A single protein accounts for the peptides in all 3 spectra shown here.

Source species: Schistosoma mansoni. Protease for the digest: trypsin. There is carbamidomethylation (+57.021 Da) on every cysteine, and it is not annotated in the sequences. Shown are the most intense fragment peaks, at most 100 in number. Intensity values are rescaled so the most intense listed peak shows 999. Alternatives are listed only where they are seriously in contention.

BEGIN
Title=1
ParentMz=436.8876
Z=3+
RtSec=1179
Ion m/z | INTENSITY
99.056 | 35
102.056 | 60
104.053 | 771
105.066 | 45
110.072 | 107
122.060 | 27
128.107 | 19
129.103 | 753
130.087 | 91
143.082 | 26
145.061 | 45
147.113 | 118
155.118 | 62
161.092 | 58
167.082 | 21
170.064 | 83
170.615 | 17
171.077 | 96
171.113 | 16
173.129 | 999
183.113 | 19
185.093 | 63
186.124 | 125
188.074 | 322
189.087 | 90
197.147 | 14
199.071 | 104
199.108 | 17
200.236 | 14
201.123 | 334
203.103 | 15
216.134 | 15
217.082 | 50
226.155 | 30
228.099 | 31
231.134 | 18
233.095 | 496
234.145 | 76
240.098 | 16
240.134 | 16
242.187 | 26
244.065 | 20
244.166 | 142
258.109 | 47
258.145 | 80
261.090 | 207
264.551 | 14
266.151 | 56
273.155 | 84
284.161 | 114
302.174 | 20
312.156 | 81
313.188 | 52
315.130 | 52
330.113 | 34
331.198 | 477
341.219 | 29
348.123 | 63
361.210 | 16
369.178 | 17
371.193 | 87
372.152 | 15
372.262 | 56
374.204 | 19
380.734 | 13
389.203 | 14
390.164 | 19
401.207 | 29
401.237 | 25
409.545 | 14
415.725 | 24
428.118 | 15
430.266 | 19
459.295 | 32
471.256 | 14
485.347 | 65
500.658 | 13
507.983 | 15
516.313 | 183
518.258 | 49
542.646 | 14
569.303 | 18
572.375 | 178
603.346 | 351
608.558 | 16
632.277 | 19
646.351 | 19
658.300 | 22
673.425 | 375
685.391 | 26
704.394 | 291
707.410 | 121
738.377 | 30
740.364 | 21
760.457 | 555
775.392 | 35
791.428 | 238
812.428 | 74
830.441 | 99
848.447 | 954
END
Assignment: MESLGSTSGKPSK
Probability: 0.99
Identified fragments:
| m/z | ion |
|---|---|
| 102.056 | E immonium |
| 104.053 | M immonium |
| 129.103 | y1-H2O |
| 130.087 | y1-NH3 |
| 145.061 | int(GS) |
| 147.113 | y1 |
| 161.092 | int(ST-CO) |
| 167.082 | int(PS-H2O) |
| 171.077 | int(ST-H2O) |
| 171.113 | int(LG) |
| 185.093 | int(PS) |
| 186.124 | int(GK) |
| 189.087 | int(ST) |
| 199.071 | int(ES-H2O) |
| 216.134 | y2-H2O |
| 217.082 | int(ES) |
| 226.155 | int(KP) |
| 233.095 | a2 |
| 234.145 | y2 |
| 240.134 | int(SLG-H2O) |
| 258.145 | int(SLG) |
| 261.090 | b2 |
| 273.155 | int(SGK) |
| 302.174 | y6^2 |
| 313.188 | y3-H2O |
| 330.113 | b3-H2O |
| 331.198 | y3 |
| 348.123 | b3 |
| 374.204 | int(TSGK) |
| 415.725 | y9-H2O^2 |
| 459.295 | y4 |
| 516.313 | y5 |
| 603.346 | y6 |
| 704.394 | y7 |
| 791.428 | y8 |
| 830.441 | y9-H2O |
| 848.447 | y9 |
Likely co-fragmented peptide: ISTSIKPK (2+), giving b2 201.123, y2 244.166, y3 372.262, b4 389.203, y4 485.347, y5 572.375, y6 673.425, y7 760.457

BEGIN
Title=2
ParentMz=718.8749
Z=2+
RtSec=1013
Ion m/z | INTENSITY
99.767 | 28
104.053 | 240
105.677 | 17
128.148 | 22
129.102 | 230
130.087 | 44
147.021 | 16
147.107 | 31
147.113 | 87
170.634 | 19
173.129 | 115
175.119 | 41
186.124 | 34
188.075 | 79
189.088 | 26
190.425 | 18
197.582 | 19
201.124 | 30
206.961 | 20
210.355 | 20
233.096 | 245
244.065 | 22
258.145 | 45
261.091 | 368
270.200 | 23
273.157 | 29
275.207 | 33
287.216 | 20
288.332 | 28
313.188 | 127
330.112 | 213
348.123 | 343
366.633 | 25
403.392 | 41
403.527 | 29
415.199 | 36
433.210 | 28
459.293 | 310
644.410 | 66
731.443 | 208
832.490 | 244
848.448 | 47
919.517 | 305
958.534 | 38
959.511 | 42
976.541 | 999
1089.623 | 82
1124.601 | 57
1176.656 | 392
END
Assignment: MESLGSTSGKPSKK
Probability: 0.99
Identified fragments:
| m/z | ion |
|---|---|
| 104.053 | M immonium |
| 129.102 | y1-H2O |
| 130.087 | y1-NH3 |
| 147.113 | y1 |
| 173.129 | int(SL-CO) |
| 186.124 | int(GK) |
| 189.088 | int(ST) |
| 201.124 | int(SL) |
| 233.096 | a2 |
| 258.145 | int(SLG) |
| 261.091 | b2 |
| 273.157 | int(SGK) |
| 275.207 | y2 |
| 313.188 | int(KPS) |
| 330.112 | b3-H2O |
| 348.123 | b3 |
| 459.293 | y4 |
| 644.410 | y6 |
| 731.443 | y7 |
| 832.490 | y8 |
| 919.517 | y9 |
| 958.534 | y10-H2O |
| 959.511 | y10-NH3 |
| 976.541 | y10 |
| 1089.623 | y11 |
| 1176.656 | y12 |

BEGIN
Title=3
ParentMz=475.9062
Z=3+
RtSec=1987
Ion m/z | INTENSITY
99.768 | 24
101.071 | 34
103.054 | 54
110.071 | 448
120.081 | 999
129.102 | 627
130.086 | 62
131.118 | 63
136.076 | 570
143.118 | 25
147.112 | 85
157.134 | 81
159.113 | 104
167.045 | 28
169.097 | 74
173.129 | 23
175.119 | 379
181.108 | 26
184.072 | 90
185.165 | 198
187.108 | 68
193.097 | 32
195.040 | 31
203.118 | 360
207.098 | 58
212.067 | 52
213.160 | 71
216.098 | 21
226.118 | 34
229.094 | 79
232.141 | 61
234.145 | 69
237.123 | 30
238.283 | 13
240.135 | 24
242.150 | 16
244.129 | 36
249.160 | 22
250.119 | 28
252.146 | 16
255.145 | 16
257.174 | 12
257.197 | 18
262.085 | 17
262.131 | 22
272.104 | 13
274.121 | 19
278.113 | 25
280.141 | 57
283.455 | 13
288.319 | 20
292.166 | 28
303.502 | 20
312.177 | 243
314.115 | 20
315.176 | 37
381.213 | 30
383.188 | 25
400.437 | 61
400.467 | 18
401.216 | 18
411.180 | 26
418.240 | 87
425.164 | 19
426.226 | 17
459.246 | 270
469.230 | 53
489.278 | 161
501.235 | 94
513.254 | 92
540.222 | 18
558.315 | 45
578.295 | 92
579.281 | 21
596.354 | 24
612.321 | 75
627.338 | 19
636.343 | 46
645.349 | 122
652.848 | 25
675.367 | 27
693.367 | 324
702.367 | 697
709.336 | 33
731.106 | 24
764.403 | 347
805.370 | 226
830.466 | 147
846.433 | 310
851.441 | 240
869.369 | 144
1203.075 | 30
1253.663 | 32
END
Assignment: NNFGYKGSVFHR
Probability: 0.99
Identified fragments:
| m/z | ion |
|---|---|
| 110.071 | H immonium |
| 120.081 | F immonium |
| 136.076 | Y immonium |
| 159.113 | int(SV-CO) |
| 169.097 | int(SV-H2O) |
| 175.119 | y1 |
| 187.108 | int(SV) |
| 212.067 | b2-NH3 |
| 226.118 | int(GSV-H2O) |
| 229.094 | b2 |
| 244.129 | int(GSV) |
| 292.166 | int(YK) |
| 312.177 | y2 |
| 459.246 | y3 |
| 558.315 | y4 |
| 627.338 | y5-H2O |
| 645.349 | y5 |
| 702.367 | y6 |
| 830.466 | y7 |

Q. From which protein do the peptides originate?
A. Peptidyl-prolyl cis-trans isomerase (Q26565).

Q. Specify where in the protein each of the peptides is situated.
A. NNFGYKGSVFHR (42-53), MESLGSTSGKPSK (139-151), MESLGSTSGKPSKK (139-152).

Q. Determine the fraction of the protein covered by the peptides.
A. The protein has 161 residues and they cover 26 of them (16%).